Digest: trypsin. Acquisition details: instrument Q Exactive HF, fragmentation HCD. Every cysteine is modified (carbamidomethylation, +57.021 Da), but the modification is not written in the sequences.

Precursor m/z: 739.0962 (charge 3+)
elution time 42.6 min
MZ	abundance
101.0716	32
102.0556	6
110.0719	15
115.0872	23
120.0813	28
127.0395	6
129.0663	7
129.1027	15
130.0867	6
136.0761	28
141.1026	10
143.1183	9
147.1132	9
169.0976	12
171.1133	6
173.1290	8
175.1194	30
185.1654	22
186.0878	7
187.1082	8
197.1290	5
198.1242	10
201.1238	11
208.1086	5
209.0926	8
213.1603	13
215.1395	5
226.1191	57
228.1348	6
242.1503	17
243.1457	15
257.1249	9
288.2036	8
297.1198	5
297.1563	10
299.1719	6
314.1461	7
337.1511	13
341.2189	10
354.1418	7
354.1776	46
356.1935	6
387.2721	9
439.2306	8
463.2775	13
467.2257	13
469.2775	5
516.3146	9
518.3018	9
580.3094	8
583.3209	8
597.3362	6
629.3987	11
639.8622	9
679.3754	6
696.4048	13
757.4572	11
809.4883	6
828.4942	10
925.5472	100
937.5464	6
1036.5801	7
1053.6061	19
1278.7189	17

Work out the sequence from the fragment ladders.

Given a precursor m/z of 739.0962 and a charge of 3+, the neutral mass equals 2214.267 Da.

y-ion ladder, read starting at the C-terminus, from H2O plus a proton (19.018):
y1 175.1194: +156.1016 = R
y2 288.2036: +113.0842 = L/I
y3 387.2721: +99.0685 = V
y4 516.3146: +129.0425 = E
y5 629.3987: +113.0841 = L/I
y6 757.4572: +128.0585 = Q
y7 828.4942: +71.0370 = A
y8 925.5472: +97.0530 = P
y9 1053.6061: +128.0589 = Q
y11 1278.7189: +225.1128 = a gap that fits P + Q (order open)
Subtracting the last y ion from MH+: 936.56 = a gap of unknown composition

Beginning at a proton (1.007), read the b ions from the N-terminus:
b2 213.1603: +212.1530 = a gap that fits L/I + V (order open)
b3 341.2189: +128.0586 = Q
b? 583.3209: +242.1020 = a gap that fits N + Q (order open)
b? 696.4048: +113.0839 = L/I
b? 809.4883: +113.0835 = L/I
b? 937.5464: +128.0581 = Q

The steps fix [212.1530 Da]Q[242.1020 Da]LLQ[225.1128 Da]QPAQLEVLR, where a mass stands for residues that they leave open. L is written for L/I.

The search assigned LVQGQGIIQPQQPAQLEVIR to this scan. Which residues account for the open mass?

212.1530: LV, 212.152 by calculation
242.1020: GQG, 242.102 by calculation
225.1128: PQ, 225.111 by calculation
The whole peptide comes to 2214.248 Da, against 2214.267 measured.

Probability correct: 99%
Labelled peaks: immonium Q = 101.0716; immonium E = 102.0556; y1 = 175.1194; a2 = 185.1654; b2 = 213.1603; y2 = 288.2036; int. QPA = 297.1563; int. QGI = 299.1719; int. QGQ = 314.1461; b3 = 341.2189; int. QPQ = 354.1776; int. GQGI = 356.1935; y3 = 387.2721; y8++ = 463.2775; y4 = 516.3146; y9-H2O++ = 518.3018; b6 = 583.3209; y5 = 629.3987; y11++ = 639.8622; b7-NH3 = 679.3754; b7 = 696.4048; y6 = 757.4572; b8 = 809.4883; y7 = 828.4942; y8 = 925.5472; b9 = 937.5464; y9-NH3 = 1036.5801; y9 = 1053.6061; y11 = 1278.7189